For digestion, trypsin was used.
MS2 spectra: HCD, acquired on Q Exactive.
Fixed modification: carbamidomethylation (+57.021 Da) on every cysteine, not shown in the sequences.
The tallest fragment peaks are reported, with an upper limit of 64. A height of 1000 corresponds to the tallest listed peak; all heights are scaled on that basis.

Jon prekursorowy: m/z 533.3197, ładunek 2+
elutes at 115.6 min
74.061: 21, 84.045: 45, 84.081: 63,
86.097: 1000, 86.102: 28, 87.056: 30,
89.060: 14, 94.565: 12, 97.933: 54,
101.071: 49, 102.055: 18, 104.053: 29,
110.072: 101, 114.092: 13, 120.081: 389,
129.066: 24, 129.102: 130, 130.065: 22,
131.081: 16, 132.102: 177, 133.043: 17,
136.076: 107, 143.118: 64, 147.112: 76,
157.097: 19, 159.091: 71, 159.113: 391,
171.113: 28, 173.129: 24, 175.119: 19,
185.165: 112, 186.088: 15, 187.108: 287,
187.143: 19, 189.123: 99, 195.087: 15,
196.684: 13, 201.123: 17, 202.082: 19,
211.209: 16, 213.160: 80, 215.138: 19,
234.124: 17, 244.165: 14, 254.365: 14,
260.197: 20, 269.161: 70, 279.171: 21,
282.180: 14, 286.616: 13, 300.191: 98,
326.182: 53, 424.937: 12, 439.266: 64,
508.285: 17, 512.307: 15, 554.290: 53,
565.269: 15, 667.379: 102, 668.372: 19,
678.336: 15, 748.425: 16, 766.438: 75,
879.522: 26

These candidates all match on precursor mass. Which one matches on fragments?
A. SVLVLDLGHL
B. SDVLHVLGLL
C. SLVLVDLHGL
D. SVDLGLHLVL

Choice A (SVLVLDLGHL). Ion matches (b and y): 10 for A, 2 for B, 8 for C and 3 for D.

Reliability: 99%
Peak annotations: immonium L/I = 86.097 | a2 = 159.113 | b2 = 187.108 | y1 = 132.102 | internal VL-CO = 185.165 | y6 = 667.379 | immonium H = 110.072 | b3 = 300.191 | internal VL = 213.160 | y7 = 766.438 | y2 = 269.161 | internal LG-CO = 143.118 | y4 = 439.266 | y5 = 554.290 | y3 = 326.182 | internal LG = 171.113 | y8 = 879.522 | internal GH = 195.087 | b3-H2O = 282.180 | y1-H2O = 114.092